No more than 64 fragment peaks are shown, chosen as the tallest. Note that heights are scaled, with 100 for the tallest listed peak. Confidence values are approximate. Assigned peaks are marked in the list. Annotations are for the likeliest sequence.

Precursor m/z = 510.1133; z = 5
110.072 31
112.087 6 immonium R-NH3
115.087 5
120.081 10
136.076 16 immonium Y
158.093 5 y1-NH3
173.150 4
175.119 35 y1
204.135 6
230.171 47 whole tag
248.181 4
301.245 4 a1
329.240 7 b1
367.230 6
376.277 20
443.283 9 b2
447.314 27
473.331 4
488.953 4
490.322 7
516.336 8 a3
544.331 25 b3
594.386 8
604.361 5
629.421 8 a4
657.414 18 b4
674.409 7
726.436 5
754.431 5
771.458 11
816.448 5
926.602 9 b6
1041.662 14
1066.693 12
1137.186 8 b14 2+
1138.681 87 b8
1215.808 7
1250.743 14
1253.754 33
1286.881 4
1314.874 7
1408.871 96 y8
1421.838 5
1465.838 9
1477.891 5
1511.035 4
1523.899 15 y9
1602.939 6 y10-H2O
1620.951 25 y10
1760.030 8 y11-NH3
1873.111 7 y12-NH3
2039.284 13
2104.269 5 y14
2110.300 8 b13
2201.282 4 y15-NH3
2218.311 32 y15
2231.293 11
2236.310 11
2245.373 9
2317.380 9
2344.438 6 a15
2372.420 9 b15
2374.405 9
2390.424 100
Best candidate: (+229.16)-VNTLIRPDGEK(+229.16)K(+229.16)AYVR
Conf.: high, 99%
Formula: C106[13C]12H199N28[15N]3O30; Calculated mass: 2545.5313 Da; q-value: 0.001; Protein: Large ribosomal subunit protein uL23 (RPL23A, P62750); Location: 124-139; Organism: Homo sapiens

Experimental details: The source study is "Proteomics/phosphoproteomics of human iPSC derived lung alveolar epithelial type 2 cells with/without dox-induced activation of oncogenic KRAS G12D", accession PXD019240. The sample originates from Homo sapiens. Experimental condition: strain: iPSC line with NKX2-1 GFP and SFTPC tdTomato reporters; material: iPSC-derived alveolar epithelial type 2 cells; genotype: doxycycline-inducible KRAS G12D in AAVS1; extract: whole proteome; tmt mix: doxycycline vs vehicle. Protease for the digest: trypsin. Instrument used: Q Exactive HF-X. Where isotope peaks gave a fragment's charge, it was converted to its singly charged m/z.